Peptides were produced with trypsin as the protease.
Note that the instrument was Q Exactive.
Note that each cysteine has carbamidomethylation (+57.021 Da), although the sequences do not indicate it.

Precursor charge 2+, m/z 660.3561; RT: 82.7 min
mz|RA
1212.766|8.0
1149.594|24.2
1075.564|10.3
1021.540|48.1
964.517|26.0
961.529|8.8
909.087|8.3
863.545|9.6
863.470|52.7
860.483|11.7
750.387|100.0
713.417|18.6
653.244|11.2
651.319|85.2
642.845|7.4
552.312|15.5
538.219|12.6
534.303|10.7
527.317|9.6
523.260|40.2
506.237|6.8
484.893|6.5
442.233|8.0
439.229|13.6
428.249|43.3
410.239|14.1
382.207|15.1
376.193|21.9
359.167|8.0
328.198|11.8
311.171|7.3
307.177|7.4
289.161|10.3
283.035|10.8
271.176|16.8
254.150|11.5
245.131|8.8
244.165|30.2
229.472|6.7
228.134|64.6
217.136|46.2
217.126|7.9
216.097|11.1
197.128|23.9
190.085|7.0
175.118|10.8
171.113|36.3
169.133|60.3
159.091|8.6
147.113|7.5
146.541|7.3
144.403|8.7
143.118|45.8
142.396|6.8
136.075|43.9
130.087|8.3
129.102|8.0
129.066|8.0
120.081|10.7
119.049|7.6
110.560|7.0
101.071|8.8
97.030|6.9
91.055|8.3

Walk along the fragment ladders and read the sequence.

With a charge of 2+, the precursor at m/z 660.3561 amounts to 1318.698 Da as a neutral molecule.

y series, read from the C-terminus, beginning at water plus a proton (19.018):
y1 175.118: +156.100 = R
y2 289.161: +114.043 = N
y3 376.193: +87.032 = S
y4 523.260: +147.067 = F
y5 651.319: +128.059 = Q
y6 750.387: +99.068 = V
y7 863.470: +113.083 = L/I
y8 964.517: +101.047 = T
y9 1021.540: +57.023 = G
y(n) 1149.594: +128.054 = a gap that fits Q, or A + G (order open)
MH+ minus the last y ion: 170.11 = a gap that fits A + V, or G + L/I (order open)

b series (read from the N-terminus; start 1.007, a proton):
b2 171.113: +170.106 = a gap that fits A + V, or G + L/I (order open)
b3 228.134: +57.021 = G

From b 228.134, y 1021.540 and the neutral mass: 71.04 = A

That gives <gap 170.106>GAGTLVQFSNR; these steps do not settle the rest. Each L may be isoleucine.

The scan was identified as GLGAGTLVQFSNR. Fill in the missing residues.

170.106: GL, 170.106 by calculation
Its calculated mass is 1318.699 Da, and the precursor gives 1318.698.

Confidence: 99%
Interpreted peaks: 101.071 = imm(Q); 120.081 = imm(F); 129.066 = internal-GA; 143.118 = a2; 171.113 = b2; 175.118 = y1; 228.134 = b3; 289.161 = y2; 359.167 = y3-NH3; 376.193 = y3; 439.229 = b6-H2O; 506.237 = y4-NH3; 523.260 = y4; 552.312 = b7-H2O; 651.319 = y5; 750.387 = y6; 863.470 = y7; 964.517 = y8; 1021.540 = y9; 1149.594 = y11